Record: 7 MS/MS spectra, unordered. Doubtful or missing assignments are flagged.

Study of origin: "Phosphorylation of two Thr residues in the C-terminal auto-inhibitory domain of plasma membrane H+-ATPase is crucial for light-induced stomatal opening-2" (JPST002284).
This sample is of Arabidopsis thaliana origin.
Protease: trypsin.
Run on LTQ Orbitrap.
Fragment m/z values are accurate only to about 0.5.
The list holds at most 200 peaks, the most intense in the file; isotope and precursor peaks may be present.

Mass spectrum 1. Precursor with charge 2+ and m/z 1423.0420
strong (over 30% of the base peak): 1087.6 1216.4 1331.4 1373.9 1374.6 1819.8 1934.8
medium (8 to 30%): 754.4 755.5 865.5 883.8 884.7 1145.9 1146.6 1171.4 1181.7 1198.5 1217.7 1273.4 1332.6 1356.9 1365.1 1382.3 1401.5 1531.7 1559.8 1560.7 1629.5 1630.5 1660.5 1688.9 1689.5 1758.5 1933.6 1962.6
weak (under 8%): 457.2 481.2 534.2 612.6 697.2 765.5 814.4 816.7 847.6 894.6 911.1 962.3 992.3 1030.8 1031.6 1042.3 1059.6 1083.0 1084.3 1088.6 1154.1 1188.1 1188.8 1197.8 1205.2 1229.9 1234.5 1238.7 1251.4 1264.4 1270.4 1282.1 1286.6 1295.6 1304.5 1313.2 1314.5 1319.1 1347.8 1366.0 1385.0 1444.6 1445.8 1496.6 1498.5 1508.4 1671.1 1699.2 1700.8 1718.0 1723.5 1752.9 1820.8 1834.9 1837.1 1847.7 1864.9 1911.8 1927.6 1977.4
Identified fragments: 534.2 is y4, 754.4 is y6 +GY, 1087.6 is y9 +GFE, 1216.4 is y10 +E, 1331.4 is y11 +D, 1444.6 is y12 +I, 1559.8 is y13 +D, 1688.9 is y14 +E, 1819.8 is y15 +M, 1933.6 is y16 +N, 1145.9 is y19^2 +PLF, 1181.7 is y20^2 +A, 1238.7 is y21^2 +N, 765.5 is b7, 1286.6 is b11, 1401.5 is b12 +D, 1758.5 is b15 +IDE, 865.5 is y7-18, 1198.5 is y10-18, 1273.4 is y22-98^2, 457.2 is b5-98, 814.4 is b8-98, 894.6 is b8-18, 1059.6 is b10-98, 1188.8 is b11-98, 1496.6 is b13-18, 1531.7 is b14-98, 1718.0 is b16-98, 1864.9 is b17-98, 1373.9 is parent-98^2, 1088.6 is y9 iso1, 1445.8 is y12 iso1, 1560.7 is y13 iso1, 1820.8 is y15 iso1, 1934.8 is y16 iso1
Best candidate: SDS(+79.97)NAPLFNMEDIDEGFEGYDDER, tentative; alternatively S(+79.97)DSNAPLFNMEDIDEGFEGYDDER, tentative
The peaks do not settle the modification site.

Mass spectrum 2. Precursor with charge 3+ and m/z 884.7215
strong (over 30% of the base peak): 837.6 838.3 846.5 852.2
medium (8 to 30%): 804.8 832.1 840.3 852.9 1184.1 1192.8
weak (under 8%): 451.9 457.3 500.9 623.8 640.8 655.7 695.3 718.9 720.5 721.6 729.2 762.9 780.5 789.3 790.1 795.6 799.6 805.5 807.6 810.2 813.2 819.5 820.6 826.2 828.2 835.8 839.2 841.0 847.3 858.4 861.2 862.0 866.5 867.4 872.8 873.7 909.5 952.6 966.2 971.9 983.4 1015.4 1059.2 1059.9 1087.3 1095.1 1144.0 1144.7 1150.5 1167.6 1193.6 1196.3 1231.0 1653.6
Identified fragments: 1087.3 is y19^2, 1192.8 is y21^2 +PN, 795.6 is y21^3, 840.3 is b8, 789.3 is y7-98, 983.4 is y8-17, 1095.1 is y20-98^2, 852.2 is parent-98^3
Best candidate: TS(+79.97)PNGSSENIEILDDLS(+79.97)PPHLEK, fair; alternatively TS(+79.97)PNGSS(+79.97)ENIEILDDLSPPHLEK, speculative; alternatively T(+79.97)SPNGSSENIEILDDLS(+79.97)PPHLEK, speculative; alternatively TS(+79.97)PNGS(+79.97)SENIEILDDLSPPHLEK, speculative
The peaks do not settle the modification site.

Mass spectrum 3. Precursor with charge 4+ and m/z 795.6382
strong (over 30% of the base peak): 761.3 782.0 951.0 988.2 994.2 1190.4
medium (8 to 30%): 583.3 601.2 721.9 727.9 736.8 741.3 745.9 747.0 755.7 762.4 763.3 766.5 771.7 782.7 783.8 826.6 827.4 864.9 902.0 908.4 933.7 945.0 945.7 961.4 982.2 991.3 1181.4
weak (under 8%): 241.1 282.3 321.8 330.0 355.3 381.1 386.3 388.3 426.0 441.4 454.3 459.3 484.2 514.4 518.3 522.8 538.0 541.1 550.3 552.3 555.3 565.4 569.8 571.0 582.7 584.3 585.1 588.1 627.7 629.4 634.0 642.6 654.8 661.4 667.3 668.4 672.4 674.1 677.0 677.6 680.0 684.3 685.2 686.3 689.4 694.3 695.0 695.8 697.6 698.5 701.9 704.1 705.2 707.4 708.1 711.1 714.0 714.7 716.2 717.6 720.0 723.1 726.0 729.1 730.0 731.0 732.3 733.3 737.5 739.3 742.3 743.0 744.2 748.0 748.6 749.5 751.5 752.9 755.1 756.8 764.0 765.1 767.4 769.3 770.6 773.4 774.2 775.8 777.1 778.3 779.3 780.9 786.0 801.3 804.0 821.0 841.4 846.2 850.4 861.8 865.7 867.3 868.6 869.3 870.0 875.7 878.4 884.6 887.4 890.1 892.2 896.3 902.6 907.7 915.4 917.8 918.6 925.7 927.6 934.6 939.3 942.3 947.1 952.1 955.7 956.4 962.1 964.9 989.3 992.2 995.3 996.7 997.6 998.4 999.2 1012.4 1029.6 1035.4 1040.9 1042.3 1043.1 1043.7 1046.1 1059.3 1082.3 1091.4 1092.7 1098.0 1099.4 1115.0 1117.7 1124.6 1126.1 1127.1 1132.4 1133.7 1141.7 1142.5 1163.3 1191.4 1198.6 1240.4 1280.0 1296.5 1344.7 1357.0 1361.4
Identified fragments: 514.4 is y5, 642.6 is y6 +K, 933.7 is y18^2, 991.3 is y19^2 +D, 727.9 is y21^3 +TV, 1190.4 is y23^2 +PT, 864.9 is y25^3 +NV, 951.0 is y27^3 +EE, 994.2 is y28^3 +E, 741.3 is y14-98^2, 761.3 is y23-98^3 or y22^3
Best candidate: SIEEENVPTTVDSGAADTTVKS(+79.97)PEKKPAAK, tentative; alternatively SIEEENVPTTVDSGAADT(+79.97)TVKSPEKKPAAK, speculative; alternatively SIEEENVPTTVDSGAADTT(+79.97)VKSPEKKPAAK, speculative
The peaks do not settle the modification site.

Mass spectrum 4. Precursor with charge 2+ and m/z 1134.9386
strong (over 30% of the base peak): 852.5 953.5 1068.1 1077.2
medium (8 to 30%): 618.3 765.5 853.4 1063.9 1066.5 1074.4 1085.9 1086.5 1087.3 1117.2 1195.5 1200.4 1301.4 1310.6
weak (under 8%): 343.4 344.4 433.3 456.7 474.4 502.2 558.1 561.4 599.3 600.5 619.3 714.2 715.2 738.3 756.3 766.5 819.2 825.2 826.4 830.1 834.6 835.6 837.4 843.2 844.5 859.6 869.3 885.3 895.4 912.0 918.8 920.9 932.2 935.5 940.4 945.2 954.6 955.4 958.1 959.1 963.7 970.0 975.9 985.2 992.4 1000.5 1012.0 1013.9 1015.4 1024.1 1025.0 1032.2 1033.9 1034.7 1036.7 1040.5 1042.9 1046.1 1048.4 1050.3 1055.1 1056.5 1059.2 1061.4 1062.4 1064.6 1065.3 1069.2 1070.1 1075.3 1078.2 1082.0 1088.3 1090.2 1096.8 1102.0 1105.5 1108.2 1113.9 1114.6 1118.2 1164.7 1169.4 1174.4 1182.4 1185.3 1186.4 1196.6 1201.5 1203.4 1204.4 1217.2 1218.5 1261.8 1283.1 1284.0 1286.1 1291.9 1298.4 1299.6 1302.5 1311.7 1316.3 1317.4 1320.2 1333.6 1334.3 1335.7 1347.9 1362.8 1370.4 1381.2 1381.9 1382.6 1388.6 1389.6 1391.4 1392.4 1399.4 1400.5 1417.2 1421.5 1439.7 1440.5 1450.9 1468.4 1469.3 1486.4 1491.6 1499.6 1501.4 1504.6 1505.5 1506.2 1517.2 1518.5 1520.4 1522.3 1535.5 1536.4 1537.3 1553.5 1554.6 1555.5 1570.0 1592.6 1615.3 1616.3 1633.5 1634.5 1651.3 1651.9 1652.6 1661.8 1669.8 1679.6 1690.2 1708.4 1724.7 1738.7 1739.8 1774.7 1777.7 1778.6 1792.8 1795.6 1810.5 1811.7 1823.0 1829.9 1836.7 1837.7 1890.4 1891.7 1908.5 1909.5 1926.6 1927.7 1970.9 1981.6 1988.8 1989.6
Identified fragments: 343.4 is y3 +PVK, 474.4 is y4 +M, 561.4 is y5 +S, 618.3 is y6 +G, 765.5 is y7 +F, 852.5 is y8 +S, 953.5 is y9 +T, 1066.5 is y10 +L, 1195.5 is y11 +E, 1310.6 is y12 +D, 1439.7 is y13 +E, 1554.6 is y14 +D, 830.1 is b7, 1074.4 is b9 +ED, 1203.4 is b10 +E, 1316.3 is b11 +L, 1795.6 is b16, 1926.6 is b17 +M, 1738.7 is y16-98, 502.2 is b5-98, 1185.3 is b10-18, 1298.4 is b11-18, 1399.4 is b12-18, 1633.5 is b14-18, 1777.7 is b16-18, 1085.9 is parent-98^2, 619.3 is y6 iso1, 766.5 is y7 iso1, 853.4 is y8 iso1, 954.6 is y9 iso1, 1075.3 is b9 iso1, 1186.4 is b10-18 iso1, 1196.6 is y11 iso1, 1204.4 is b10 iso1, 1299.6 is b11-18 iso1, 1311.7 is y12 iso1, 1317.4 is b11 iso1, 1400.5 is b12-18 iso1, 1555.5 is y14 iso1, 1739.8 is y16-98 iso1, 1778.6 is b16-18 iso1, 1927.7 is b17 iso1
Best candidate: SDETS(+79.97)DDEDELTSFGSMPVK, tentative; alternatively SDET(+79.97)SDDEDELTSFGSMPVK, speculative; alternatively S(+79.97)DETSDDEDELTSFGSMPVK, speculative
The peaks do not settle the modification site.

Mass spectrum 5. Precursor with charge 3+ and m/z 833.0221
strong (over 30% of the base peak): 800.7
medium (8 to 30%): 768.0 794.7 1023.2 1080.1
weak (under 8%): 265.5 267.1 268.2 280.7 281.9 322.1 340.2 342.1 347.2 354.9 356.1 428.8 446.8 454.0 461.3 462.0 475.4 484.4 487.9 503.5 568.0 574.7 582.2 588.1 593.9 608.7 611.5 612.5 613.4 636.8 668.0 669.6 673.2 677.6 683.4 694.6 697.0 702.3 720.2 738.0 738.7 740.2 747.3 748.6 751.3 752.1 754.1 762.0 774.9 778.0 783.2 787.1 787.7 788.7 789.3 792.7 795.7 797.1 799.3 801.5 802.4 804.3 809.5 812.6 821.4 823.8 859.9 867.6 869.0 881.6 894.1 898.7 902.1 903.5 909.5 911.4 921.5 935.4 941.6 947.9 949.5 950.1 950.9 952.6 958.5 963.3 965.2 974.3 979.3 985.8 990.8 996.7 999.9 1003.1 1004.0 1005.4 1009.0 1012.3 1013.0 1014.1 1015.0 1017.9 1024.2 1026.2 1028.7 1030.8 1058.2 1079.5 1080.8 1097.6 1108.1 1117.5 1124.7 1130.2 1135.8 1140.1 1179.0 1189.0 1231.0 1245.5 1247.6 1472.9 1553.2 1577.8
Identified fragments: 475.4 is y5, 921.5 is y9, 568.0 is y11^2 +GR, 611.5 is y12^2 +S, 751.3 is y14^2 +S(+79.97)I, 787.1 is y15^2 +A, 894.1 is y17^2 +DV, 958.5 is y18^2 +E, 1023.2 is y19^2 +E, 1079.5 is y20^2 +I, 738.0 is y15-98^2, 909.5 is y18-98^2, 949.5 is y18-18^2, 974.3 is y19-98^2, 1014.1 is y19-18^2, 1030.8 is y20-98^2, 800.7 is parent-98^3
Best candidate: S(+79.97)ATIEEDVAS(+79.97)ISGRPFSDPGSSK, good; alternatively SAT(+79.97)IEEDVAS(+79.97)ISGRPFSDPGSSK, speculative; alternatively S(+79.97)ATIEEDVASIS(+79.97)GRPFSDPGSSK, speculative
The peaks do not settle the modification site.

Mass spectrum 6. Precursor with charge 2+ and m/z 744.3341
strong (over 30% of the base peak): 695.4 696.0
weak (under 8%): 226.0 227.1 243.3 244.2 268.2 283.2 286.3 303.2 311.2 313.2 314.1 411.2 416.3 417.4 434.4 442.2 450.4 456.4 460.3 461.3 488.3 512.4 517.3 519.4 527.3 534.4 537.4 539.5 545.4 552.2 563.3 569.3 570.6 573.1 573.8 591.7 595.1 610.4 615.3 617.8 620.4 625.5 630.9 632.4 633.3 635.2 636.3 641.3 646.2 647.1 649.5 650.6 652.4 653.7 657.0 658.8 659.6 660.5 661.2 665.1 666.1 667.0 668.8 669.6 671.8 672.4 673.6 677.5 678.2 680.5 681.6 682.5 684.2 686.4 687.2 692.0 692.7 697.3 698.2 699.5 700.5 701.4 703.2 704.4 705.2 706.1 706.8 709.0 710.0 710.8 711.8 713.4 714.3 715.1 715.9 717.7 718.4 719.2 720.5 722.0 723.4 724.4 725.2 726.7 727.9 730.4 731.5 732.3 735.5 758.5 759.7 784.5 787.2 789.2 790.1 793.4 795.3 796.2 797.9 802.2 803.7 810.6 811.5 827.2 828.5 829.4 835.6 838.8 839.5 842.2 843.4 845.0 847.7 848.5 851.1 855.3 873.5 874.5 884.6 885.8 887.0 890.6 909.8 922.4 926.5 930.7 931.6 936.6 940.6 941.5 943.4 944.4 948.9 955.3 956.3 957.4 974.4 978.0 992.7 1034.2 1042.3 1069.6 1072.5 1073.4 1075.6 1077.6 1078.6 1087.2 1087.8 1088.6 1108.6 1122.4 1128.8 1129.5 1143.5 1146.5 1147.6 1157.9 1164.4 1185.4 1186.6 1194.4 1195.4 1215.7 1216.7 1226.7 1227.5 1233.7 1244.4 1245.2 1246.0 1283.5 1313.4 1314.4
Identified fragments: 416.3 is y4, 758.5 is y7 +VNE, 1077.6 is y10 +FGD, 730.4 is b6, 632.4 is b6-98, 695.4 is parent-98^2, 417.4 is y4 iso1, 633.3 is b6-98 iso1, 759.7 is y7 iso1, 1078.6 is y10 iso1
Best candidate: SRS(+79.97)FGDVNEIGAR, fair; alternatively S(+79.97)RSFGDVNEIGAR, speculative
The peaks do not settle the modification site.

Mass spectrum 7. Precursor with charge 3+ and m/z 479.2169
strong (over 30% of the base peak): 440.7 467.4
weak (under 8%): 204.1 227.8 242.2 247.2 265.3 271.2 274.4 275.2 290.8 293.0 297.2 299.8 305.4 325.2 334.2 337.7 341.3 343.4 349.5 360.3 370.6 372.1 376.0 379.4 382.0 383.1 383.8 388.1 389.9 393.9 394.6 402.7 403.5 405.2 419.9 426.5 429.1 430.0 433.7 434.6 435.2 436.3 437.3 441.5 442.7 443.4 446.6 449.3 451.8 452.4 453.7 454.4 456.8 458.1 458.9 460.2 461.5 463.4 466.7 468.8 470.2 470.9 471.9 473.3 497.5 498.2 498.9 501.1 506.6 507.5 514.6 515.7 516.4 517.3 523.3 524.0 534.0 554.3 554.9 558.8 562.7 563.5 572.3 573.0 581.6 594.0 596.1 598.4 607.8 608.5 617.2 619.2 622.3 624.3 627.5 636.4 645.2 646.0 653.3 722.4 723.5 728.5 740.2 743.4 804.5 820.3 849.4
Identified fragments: 451.8 is y8^2, 572.3 is y10^2 +LQ, 382.0 is y10^3, 446.6 is parent-98^3
Best candidate: EYLQHS(+79.97)GSIHGK, fair; alternatively EYLQHSGS(+79.97)IHGK, speculative
The peaks do not settle the modification site.